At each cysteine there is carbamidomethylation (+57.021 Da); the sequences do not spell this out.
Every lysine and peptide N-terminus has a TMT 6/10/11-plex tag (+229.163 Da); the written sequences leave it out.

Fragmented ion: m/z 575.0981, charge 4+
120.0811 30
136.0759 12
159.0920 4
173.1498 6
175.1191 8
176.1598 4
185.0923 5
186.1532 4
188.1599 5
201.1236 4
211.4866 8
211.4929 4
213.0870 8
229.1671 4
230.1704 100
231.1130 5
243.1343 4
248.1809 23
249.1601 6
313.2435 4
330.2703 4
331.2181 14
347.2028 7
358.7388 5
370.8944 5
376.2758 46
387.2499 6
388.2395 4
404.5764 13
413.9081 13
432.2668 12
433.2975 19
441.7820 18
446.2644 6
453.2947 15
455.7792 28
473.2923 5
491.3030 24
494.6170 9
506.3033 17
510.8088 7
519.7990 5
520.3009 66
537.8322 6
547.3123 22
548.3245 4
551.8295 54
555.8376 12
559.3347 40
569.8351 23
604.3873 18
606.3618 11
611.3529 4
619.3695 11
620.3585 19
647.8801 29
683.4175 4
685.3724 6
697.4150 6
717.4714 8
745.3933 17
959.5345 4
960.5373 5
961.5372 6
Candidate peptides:
1. TTPTDKHIEVLIDK, 0.99
Molecular formula: C95[13C]12H180N21[15N]3O30; Share of listed intensity explained: 38%; Taxon: Mus musculus; Observed mass: 2296.363 Da; Residues the ladder does not order: P3-D5
Peaks accounted for:
230.1704: intact tag
331.2181: b1
376.2758: y1
413.9081: b7^3
432.2668: b2
473.2923: y6^2
491.3030: y2
494.6170: b9^3
551.8295: b6^2
604.3873: y3
611.3529: b7-H2O^2
620.3585: b7^2
717.4714: y4
745.3933: b5

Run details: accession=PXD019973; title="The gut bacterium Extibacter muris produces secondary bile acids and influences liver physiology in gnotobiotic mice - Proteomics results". Taxonomy: Mus musculus. Experimental condition: material: liver. The sample was digested using trypsin. The measurements were made on Q Exactive HF.